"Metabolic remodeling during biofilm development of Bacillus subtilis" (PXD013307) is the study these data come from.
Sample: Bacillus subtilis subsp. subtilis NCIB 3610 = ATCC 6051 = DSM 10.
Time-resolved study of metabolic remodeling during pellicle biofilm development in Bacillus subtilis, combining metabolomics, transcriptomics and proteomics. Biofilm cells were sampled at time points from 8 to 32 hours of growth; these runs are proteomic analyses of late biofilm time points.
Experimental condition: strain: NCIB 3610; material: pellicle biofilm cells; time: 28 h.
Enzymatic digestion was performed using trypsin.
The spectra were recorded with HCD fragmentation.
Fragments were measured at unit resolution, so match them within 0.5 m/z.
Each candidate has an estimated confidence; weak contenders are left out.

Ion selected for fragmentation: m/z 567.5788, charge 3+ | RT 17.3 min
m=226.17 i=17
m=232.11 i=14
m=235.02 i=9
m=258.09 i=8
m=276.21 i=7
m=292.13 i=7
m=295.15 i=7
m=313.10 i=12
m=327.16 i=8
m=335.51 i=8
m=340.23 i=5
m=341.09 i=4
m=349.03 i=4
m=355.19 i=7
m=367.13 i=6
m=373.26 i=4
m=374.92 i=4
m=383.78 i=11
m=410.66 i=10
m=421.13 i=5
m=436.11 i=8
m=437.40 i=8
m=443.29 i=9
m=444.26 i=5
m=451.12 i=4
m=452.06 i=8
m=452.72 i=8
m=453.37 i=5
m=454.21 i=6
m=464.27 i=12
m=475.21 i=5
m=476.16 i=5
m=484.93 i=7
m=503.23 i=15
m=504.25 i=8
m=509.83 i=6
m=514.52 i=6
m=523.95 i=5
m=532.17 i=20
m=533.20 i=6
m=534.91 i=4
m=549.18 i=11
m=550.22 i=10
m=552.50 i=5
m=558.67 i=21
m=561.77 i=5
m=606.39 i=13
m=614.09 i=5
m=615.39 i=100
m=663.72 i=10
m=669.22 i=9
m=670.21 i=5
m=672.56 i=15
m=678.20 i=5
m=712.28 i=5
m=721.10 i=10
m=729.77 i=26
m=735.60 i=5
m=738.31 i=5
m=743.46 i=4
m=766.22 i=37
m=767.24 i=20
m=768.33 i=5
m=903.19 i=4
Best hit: unassigned
Observed mass: 1699.715 Da